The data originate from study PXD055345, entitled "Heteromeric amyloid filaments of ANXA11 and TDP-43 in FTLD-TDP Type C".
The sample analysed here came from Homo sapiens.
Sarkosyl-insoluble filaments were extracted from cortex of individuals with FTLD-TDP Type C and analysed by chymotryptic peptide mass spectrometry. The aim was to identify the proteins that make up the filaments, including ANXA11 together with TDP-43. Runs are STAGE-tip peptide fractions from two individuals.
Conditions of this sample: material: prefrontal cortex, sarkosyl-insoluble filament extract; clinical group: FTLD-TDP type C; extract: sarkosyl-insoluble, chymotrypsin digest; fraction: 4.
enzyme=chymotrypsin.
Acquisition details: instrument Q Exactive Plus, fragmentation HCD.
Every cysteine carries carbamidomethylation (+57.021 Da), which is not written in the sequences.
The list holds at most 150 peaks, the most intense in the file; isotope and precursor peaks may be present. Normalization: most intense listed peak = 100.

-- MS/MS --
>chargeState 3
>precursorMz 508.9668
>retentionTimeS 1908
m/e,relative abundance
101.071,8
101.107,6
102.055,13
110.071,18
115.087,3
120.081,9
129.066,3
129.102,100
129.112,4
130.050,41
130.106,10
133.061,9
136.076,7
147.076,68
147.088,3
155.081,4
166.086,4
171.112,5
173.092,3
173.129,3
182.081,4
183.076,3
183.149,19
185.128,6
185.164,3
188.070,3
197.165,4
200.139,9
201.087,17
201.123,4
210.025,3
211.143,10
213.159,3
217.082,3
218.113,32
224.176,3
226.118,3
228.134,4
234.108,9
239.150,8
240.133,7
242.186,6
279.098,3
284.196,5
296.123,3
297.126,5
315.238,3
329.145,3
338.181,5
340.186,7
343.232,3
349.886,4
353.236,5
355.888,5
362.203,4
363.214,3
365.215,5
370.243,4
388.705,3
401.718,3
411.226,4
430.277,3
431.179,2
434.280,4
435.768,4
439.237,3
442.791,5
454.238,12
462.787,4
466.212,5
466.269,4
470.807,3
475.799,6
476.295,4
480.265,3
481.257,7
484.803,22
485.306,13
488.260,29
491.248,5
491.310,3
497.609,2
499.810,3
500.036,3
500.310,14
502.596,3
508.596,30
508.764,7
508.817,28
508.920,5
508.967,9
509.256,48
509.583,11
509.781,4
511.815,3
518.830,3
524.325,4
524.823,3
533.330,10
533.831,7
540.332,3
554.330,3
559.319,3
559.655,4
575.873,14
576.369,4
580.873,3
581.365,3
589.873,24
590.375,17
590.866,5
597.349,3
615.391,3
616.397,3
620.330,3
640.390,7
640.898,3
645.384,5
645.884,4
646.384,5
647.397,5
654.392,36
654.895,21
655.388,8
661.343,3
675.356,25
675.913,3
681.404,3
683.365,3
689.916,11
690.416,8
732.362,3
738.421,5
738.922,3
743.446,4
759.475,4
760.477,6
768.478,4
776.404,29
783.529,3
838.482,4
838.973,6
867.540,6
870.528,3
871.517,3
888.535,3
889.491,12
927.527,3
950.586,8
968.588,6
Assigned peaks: {"147.076": "y1 +Q", "218.113": "y2 +A", "768.478": "b7", "867.540": "b8 +V", "434.280": "b8++", "968.588": "b9 +T", "484.803": "b9++", "533.330": "b10++ +P", "589.873": "b11++ +I", "654.392": "b12++ +E", "689.916": "b13++ +A", "129.066": "y1-H2O", "130.050": "y1-NH3", "201.087": "y2-NH3", "329.145": "y3-H2O", "950.586": "b9-H2O", "475.799": "b9-H2O++", "524.325": "b10-H2O++", "580.873": "b11-H2O++", "581.365": "b11-NH3++", "645.384": "b12-H2O++", "681.404": "b13-NH3++", "508.967": "prec+++", "340.186": "internal PIE", "411.226": "internal PIEA", "101.071": "Imm-Q", "101.107": "Imm-K", "102.055": "Imm-E", "129.112": "Imm-R", "485.306": "b9++ M+1", "524.823": "b10-H2O++ M+1", "533.831": "b10++ M+1", "590.375": "b11++ M+1", "645.884": "b12-H2O++ M+1", "646.384": "b12-H2O++ M+2", "654.895": "b12++ M+1", "690.416": "b13++ M+1"}
Hits:
#1 GRKKQGIVTPIEAQ | 99%
Formula: C66H117N21O20
Precursor neutral mass: 1523.879 Da
Cleavage: one end was not made by the enzyme
Order taken from the database: G1-I7